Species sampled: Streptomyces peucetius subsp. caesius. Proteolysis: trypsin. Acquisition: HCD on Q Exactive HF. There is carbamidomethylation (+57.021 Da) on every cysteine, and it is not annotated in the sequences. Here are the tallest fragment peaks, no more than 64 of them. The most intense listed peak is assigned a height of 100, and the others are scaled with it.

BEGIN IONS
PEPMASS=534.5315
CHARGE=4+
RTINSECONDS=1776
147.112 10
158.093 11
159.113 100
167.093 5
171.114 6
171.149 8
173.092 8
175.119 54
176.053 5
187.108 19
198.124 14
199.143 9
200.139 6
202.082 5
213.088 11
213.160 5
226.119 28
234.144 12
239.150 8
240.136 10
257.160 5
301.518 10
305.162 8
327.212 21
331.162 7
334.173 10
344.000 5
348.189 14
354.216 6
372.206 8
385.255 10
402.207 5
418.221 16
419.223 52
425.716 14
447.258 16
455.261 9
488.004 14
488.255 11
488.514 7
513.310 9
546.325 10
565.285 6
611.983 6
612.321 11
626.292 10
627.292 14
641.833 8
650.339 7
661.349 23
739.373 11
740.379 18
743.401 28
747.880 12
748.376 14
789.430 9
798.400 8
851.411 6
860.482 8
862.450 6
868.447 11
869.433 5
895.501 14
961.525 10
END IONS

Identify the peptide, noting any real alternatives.
SVPQKTPDYSATAKDVVNSK
Estimated confidence: near certain

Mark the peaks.
147.112 y1+
159.113 a2+
187.108 b2+
234.144 y2+
331.162 y3-NH3+
348.189 y3+
354.216 int(PQK)
418.221 b8-H2O++
447.258 y4+
455.261 int(PQKT)
488.004 y18++++
488.255 y18++++ isotope
546.325 y5+
641.833 y12++
650.339 y18+++
661.349 y6+
739.373 y14-NH3++
747.880 y14++
748.376 y14++ isotope
798.400 y15++
860.482 y8+
862.450 y16++
961.525 y9+